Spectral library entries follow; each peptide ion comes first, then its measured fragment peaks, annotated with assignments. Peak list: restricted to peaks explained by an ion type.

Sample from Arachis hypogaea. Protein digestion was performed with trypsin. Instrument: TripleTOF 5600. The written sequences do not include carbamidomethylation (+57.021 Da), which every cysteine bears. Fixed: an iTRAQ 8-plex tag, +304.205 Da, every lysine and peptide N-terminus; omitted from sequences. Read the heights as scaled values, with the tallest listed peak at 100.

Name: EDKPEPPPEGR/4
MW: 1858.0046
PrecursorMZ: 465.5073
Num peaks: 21
158.09 6 y1-NH3+
175.12 12 y1+
195.11 4 PP internal
199.11 19 PE-CO internal
227.10 27 PE internal
232.14 20 y2+
305.21 18 intact tag
324.16 6 PEP internal
361.18 6 y3+
458.24 48 y4+
531.27 6 b2-H2O+
538.27 8 y5-NH3+
549.28 50 b2+
555.29 70 y5+
635.32 4 y6-NH3+
652.34 100 y6+
763.37 8 y7-H2O+
953.57 11 a3+
981.58 68 b3+
1179.67 6 a5+
1207.68 23 b5+
Conf.: near certain, 99%

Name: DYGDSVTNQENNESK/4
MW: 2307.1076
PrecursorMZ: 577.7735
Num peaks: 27
136.07 44 Y immonium
216.10 12 TN internal
226.08 10 EN-H2O internal
244.09 12 EN internal
305.21 38 intact tag
336.12 7 YGD internal
372.15 6 NQE internal
420.24 100 b1+
448.23 7 y5++
451.32 55 y1+
473.20 9 TNQE internal
520.32 8 y2-H2O+
538.34 48 y2+
555.32 8 a2+
583.31 12 b2+
640.32 16 b3+
649.37 12 y3-H2O+
667.39 14 y3+
755.36 50 b4+
814.38 13 a5+
824.37 30 b5-H2O+
842.38 29 b5+
895.50 7 y5+
913.45 8 a6+
923.44 7 b6-H2O+
941.46 14 b6+
1024.50 9 y6+
Conf.: near certain, 99%

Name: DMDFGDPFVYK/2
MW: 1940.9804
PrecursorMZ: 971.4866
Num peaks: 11
420.24 13 b1+
451.31 16 y1+
614.38 6 y2+
666.32 9 b3+
713.45 4 y3+
813.36 4 b4+
957.56 11 y5+
967.42 3 b6-H2O+
985.42 17 b6+
1229.53 4 b8+
1941.99 100 prec+
Conf.: near certain, 99%

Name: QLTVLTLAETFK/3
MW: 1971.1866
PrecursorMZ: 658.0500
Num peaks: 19
305.21 48 intact tag
405.27 30 a1+
433.27 22 b1+
434.28 22 y1-NH3+
451.32 100 y1+
546.34 63 b2+
598.38 63 y2+
629.39 63 b3-H2O+
647.40 22 b3+
699.43 51 y3+
728.47 49 b4-H2O+
746.45 59 b4+
810.48 20 y4-H2O+
828.46 31 y4+
859.57 20 b5+
899.51 38 y5+
942.60 100 b6-H2O+
960.60 44 b6+
1055.69 26 b7-H2O+
Conf.: near certain, 99%